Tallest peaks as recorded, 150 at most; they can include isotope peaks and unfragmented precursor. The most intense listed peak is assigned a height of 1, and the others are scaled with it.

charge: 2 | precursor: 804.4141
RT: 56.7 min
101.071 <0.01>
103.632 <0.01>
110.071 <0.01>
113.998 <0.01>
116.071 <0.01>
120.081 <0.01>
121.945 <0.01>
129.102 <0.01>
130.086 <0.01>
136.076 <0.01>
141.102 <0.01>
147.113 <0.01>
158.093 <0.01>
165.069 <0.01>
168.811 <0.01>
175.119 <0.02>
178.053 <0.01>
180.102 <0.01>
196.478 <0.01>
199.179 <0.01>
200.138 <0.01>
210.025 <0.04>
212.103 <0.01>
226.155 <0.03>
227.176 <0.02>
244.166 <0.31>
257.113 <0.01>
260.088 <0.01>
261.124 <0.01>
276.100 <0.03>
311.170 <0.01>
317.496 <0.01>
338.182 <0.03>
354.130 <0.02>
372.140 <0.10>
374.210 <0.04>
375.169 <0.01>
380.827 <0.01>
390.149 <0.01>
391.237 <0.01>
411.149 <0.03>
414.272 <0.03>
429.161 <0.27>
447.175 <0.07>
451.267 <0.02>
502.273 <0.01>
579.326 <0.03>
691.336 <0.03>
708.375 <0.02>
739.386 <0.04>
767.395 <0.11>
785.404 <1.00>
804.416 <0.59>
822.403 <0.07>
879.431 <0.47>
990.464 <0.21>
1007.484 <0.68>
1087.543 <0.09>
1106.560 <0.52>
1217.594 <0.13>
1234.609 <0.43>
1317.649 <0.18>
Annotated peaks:
  175.119 y1 +R
  338.182 y2 +Y
  451.267 y3 +I
  579.326 y4 +Q
  708.375 y5 +E
  822.403 y6 +N
  879.431 y7 +G
  1007.484 y8 +Q
  1106.560 y9 +V
  1234.609 y10 +Q
  691.336 y11²⁺ +M(ox)
  227.176 b2 +IL
  374.210 b3 +M(ox)
  502.273 b4 +Q
  158.093 y1-NH3
  990.464 y8-NH3
  1217.594 y10-NH3
  1317.649 y11-CH4SO
  199.179 a2
  804.416 p²⁺
  276.100 internal M(ox)Q
  375.169 internal M(ox)QV
  101.071 Q immonium
  136.076 Y immonium
Possible peptides:
1. ILM(ox)QVQGNEQIYR - 99%
Modifications: oxidation on M3; Precursor mass error: -0.0 ppm; Share of listed intensity explained: 61%; Cleavages seen: 11 of 12; Source protein: Mitochondrial carrier protein (CHLRE_03g202400v5, A0A2K3DZB9); Species: Chlamydomonas reinhardtii; Observed mass: 1606.814 Da; Order taken from the database: none

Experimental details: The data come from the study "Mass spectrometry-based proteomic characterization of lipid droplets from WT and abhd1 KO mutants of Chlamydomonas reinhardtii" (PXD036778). Source species: Chlamydomonas reinhardtii. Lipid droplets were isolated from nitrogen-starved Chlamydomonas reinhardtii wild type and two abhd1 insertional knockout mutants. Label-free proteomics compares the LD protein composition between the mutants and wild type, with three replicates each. Lipid droplets isolated by sucrose gradient flotation from French-press lysed N-starved cells, detergent and salt washed, trypsin digested, nanoLC-MS/MS on Q Exactive HF, label-free. Recorded for this sample: material: isolated lipid droplets; treatment: nitrogen starvation; genotype: wild type. Enzyme: trypsin. Data were collected on Q Exactive HF.